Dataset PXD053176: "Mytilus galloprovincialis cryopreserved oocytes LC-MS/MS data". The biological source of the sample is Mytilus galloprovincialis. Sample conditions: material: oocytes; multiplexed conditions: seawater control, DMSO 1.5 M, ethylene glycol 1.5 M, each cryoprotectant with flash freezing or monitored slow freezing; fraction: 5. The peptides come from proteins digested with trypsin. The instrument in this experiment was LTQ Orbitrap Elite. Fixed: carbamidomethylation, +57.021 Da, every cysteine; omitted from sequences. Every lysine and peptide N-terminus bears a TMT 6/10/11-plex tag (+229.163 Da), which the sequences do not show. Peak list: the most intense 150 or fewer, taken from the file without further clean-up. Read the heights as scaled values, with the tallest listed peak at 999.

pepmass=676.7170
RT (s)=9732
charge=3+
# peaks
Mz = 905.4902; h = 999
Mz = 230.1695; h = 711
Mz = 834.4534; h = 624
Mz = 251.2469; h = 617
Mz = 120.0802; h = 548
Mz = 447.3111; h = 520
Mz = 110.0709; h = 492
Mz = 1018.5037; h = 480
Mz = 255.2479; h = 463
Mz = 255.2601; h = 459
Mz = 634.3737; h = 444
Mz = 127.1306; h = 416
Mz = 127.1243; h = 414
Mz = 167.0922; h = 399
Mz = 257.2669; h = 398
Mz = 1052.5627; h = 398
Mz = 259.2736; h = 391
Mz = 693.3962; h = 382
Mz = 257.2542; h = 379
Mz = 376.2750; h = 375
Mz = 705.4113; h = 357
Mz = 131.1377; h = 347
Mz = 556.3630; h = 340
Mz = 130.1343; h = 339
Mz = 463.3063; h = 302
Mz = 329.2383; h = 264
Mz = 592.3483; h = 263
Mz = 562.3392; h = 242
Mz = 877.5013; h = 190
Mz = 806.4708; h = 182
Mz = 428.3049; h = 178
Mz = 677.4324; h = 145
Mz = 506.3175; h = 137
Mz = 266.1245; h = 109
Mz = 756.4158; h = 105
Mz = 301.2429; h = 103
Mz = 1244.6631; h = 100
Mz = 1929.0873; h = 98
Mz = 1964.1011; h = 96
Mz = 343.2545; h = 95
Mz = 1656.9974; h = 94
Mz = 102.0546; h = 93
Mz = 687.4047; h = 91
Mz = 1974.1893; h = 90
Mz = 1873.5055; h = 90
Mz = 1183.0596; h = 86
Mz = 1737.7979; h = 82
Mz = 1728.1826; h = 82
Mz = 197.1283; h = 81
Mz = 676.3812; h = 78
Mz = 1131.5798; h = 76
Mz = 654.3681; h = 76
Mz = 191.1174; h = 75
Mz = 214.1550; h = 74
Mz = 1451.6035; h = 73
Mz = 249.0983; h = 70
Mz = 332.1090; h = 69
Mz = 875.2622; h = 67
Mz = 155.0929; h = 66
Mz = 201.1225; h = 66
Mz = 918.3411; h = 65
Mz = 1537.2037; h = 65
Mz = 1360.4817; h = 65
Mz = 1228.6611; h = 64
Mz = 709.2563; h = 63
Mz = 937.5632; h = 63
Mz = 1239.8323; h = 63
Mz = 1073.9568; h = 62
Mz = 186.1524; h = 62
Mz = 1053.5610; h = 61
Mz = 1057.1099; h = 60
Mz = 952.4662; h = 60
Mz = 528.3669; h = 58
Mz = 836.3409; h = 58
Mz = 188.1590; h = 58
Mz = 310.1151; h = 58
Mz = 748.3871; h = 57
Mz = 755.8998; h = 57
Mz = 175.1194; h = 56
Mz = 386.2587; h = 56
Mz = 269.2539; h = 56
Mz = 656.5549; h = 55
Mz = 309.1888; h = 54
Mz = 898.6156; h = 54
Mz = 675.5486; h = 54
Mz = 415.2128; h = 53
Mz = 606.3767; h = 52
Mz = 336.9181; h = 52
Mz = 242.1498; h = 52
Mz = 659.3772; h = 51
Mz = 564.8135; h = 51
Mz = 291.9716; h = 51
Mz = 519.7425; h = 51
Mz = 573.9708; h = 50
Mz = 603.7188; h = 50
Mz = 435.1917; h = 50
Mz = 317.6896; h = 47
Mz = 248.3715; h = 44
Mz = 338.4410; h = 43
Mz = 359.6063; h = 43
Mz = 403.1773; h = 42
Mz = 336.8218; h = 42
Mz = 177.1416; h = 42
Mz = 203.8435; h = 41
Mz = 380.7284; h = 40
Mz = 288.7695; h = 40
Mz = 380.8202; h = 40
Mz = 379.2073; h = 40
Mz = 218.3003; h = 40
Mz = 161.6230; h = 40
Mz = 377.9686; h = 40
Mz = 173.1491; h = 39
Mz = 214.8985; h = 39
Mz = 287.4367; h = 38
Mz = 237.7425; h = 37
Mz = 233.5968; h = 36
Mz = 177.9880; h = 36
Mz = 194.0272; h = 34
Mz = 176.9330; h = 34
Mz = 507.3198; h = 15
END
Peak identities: 102.05 = immonium E | 120.08 = immonium F | 127.12 = tag reporter | 127.13 = tag reporter | 130.13 = tag reporter | 131.14 = tag reporter | 230.17 = tag ion | 343.25 = b1 | 376.28 = y1 | 463.31 = y2 | 506.32 = b2 | 507.32 = b2 isotope | 592.35 = y3 | 606.38 = a3 | 634.37 = b3 | 687.40 = b4-H2O | 693.40 = y4 | 705.41 = b4 | 834.45 = b5 | 877.50 = a6 | 905.49 = b6 | 1052.56 = b7 | 1053.56 = b7 isotope
Assignment: LYQAEAFVAITESK
How sure: 0.99
Modified residues: only the fixed ones
Theoretical neutral mass: 2027.1345 Da
Mass error: -2.6 ppm
Explained intensity: 41%
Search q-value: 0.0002
Taxon: Mytilus galloprovincialis
Measured neutral mass: 2027.129 Da